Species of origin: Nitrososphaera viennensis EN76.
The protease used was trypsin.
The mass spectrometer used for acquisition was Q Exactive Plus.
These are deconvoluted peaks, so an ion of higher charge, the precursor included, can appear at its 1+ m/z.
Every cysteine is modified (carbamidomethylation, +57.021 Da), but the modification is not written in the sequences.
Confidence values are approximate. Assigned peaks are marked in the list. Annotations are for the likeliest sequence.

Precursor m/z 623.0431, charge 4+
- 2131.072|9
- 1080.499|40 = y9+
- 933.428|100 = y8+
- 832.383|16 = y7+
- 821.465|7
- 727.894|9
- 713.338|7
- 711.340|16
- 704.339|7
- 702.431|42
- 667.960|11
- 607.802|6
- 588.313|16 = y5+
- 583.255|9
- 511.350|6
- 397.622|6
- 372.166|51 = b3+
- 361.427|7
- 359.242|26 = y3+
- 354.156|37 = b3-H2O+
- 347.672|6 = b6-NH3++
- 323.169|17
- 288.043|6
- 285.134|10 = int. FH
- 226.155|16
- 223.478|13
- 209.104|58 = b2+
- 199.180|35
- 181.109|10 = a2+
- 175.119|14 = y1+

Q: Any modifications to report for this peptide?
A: Nope.

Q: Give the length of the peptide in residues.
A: The peptide has 21 residues.

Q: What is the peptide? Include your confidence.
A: HAYPNKIEDGFHFTEDNDAIR
Reliability: 0.99